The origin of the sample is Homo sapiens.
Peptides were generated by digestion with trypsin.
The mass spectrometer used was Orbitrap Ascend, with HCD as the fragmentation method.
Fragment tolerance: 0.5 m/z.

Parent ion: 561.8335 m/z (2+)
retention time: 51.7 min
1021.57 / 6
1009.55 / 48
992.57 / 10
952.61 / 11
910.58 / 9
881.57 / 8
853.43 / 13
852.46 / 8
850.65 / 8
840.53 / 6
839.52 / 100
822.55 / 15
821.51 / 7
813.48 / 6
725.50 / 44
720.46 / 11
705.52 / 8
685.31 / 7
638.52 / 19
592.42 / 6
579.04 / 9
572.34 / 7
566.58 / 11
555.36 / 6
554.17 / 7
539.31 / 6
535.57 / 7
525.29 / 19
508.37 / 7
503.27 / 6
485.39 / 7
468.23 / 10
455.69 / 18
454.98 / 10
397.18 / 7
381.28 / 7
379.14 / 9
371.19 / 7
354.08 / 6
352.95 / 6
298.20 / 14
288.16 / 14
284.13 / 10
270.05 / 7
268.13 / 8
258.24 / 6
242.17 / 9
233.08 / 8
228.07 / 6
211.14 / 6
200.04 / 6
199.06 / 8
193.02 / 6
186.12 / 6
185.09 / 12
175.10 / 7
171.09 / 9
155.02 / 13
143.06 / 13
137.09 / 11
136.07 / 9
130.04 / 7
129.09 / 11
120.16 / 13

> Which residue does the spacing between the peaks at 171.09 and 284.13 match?
Taking the difference yields 113.04, in agreement with leucine or isoleucine (L/I), residue mass 113.08.

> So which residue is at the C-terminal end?
The residue is lysine (K).

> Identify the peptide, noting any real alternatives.
LGINSLQELK[Label:13C(6)15N(2)]
Match probability: 99%

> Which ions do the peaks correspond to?
155.02 [y1 +K[Label:13C(6)15N(2)]]; 268.13 [y2 +L]; 397.18 [y3 +E]; 525.29 [y4 +Q]; 638.52 [y5 +L]; 725.50 [y6 +S]; 839.52 [y7 +N]; 952.61 [y8 +I]; 1009.55 [y9 +G]; 171.09 [b2 +LG]; 284.13 [b3 +I]; 485.39 [b5 +NS]; 137.09 [y1-H2O]; 508.37 [y4-NH3]; 821.51 [y7-H2O]; 822.55 [y7-NH3]; 992.57 [y9-NH3]; 381.28 [b4-NH3]; 468.23 [b5-NH3]; 143.06 [a2]; 840.53 [y7 isotope]

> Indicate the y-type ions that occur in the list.
y1, y2, y3, y4, y5, y6, y7, y8 and y9.